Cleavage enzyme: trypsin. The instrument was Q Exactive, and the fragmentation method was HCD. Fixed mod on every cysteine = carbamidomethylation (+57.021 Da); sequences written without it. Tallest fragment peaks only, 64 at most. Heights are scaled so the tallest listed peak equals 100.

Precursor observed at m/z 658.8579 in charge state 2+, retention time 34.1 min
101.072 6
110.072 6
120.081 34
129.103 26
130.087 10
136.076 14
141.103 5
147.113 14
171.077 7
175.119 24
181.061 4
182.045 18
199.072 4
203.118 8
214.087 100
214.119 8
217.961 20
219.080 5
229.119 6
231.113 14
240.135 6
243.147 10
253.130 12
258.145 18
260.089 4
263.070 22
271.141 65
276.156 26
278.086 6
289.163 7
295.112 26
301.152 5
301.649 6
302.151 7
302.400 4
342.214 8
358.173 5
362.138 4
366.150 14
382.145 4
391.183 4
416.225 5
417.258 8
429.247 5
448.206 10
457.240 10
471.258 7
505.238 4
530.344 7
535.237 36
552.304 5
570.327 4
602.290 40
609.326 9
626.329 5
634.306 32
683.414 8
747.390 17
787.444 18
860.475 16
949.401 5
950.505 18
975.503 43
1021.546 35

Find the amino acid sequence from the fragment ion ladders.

The precursor's neutral mass is 1315.701 Da, given m/z 658.8579 and charge 2+.

From a start of water plus a proton (19.018), the y ions read from the C-terminal end:
y1 147.113: +128.095 = K
y2 276.156: +129.043 = E
y3 391.183: +115.027 = D
y4 448.206: +57.023 = G
y5 535.237: +87.031 = S
y6 634.306: +99.069 = V
y7 747.390: +113.084 = L/I
y8 860.475: +113.085 = L/I
y9 975.503: +115.028 = D
How far from the last y ion to MH+? 341.21 = a gap, left open

b series, N-terminal residue first, counted from a proton (1.007):
b ion 342.214: +341.207 = a gap, left open
b ion 457.240: +115.026 = D
b ion 570.327: +113.087 = L/I
b ion 683.414: +113.087 = L/I

The steps fix [341.207]DLLVSGDEK, where a mass stands for residues that they leave open. L is written for L/I.

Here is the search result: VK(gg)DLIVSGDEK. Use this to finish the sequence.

- VK(gg): calculated 341.206, observed 341.207
The peptide's calculated mass is 1315.698 Da.

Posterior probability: 0.99
Assigned peaks: 147.113 = y_1, 276.156 = y_2, 391.183 = y_3, 448.206 = y_4, 535.237 = y_5, 634.306 = y_6, 747.390 = y_7, 860.475 = y_8, 975.503 = y_9, 609.326 = y_10++, 342.214 = b_2, 457.240 = b_3, 570.327 = b_4, 683.414 = b_5, 129.103 = y_1-H2O, 130.087 = y_1-NH3, 258.145 = y_2-H2O, 429.247 = a_3, 260.089 = internal SGD, 471.258 = internal K(gg)DL